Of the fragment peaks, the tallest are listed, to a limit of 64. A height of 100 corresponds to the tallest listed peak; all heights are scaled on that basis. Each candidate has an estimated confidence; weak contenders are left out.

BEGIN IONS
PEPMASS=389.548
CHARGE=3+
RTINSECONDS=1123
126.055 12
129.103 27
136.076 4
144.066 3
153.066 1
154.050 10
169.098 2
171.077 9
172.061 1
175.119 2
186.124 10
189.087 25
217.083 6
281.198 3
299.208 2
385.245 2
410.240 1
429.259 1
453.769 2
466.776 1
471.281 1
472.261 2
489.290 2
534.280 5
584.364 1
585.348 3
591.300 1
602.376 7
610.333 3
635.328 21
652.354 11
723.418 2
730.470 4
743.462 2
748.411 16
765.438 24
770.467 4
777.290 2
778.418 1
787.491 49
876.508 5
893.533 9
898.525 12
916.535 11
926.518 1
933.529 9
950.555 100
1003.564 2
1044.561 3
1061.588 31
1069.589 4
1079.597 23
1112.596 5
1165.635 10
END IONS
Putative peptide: SEGKITGRRY, probability 99%
PTMs: none
Molecular formula: C49H83N17O16
Share of listed intensity explained: 60%
Backbone bonds with an ion: 5 of 9
From protein: DnaJ homolog subfamily C member 13 (DNAJC13, O75165)
Protein positions: 105-114
Organism: Homo sapiens
Neutral mass: 1165.622 Da
Interpreted peaks: 950.555: y8; 1061.588: y9-18; 189.087: a2; 765.438: y6; 1079.597: y9; 635.328: y5-17; 748.411: y6-17; 652.354: y5; 186.124: int GK; 893.533: y7; 933.529: y8-17; 217.083: b2; 534.280: y4-17; 876.508: y7-17; 136.076: imm(Y); 299.208: int GKI; 466.776: y8-18^2; 471.281: int TGRR

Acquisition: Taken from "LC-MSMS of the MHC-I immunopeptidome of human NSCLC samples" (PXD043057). The sample derives from Homo sapiens. Conditions of this sample: material: lung tumor tissue; clinical group: non-small cell lung carcinoma; extract: MHC class I immunoprecipitation (W6/32), eluted peptides. The samples were not digested with a protease. Instrument for these spectra: orbitrap.